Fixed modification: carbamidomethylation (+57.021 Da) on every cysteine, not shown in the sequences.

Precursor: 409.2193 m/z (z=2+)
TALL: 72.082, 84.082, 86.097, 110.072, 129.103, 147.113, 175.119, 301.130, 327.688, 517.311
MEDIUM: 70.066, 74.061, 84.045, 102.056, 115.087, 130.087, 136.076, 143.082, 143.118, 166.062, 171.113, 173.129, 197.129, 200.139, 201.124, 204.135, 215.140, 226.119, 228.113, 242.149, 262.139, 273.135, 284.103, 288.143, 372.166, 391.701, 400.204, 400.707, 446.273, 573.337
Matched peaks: y1 +R 175.119 | y4 +ATV 446.273 | y5 +A 517.311 | y6^2 +H 327.688 | b2 +YH 301.130 | b3 +A 372.166 | a2 273.135 | parent-17^2 400.707 | internal-AA-28 115.087 | internal-AA 143.082 | internal-TV-28 173.129 | internal-TV 201.124 | immonium V 72.082 | immonium T 74.061 | immonium H 110.072 | immonium Y 136.076
Call: YHAATVR, probability 95%
Modified residues: none | Molecular formula: C36H56N12O10 | Calculated monoisotopic mass: 816.4242 Da | Precursor mass error: -0.2 ppm | Explained intensity: 57% | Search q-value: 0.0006 | From protein: Nucleolar pre-ribosomal-associated protein 1 (URB1, P34241) | Protein positions: 1135-1141 | Measured neutral mass: 816.424 Da | Residues whose order the peaks leave open: A4-V6

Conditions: Species sampled: Saccharomyces cerevisiae. Experimental condition: treatment: anti-FLAG pull-down (bait Xrn1-FLAG); extract: SDS-PAGE in-gel tryptic digest. The protease here was trypsin. Fragmentation: HCD; instrument: Q Exactive.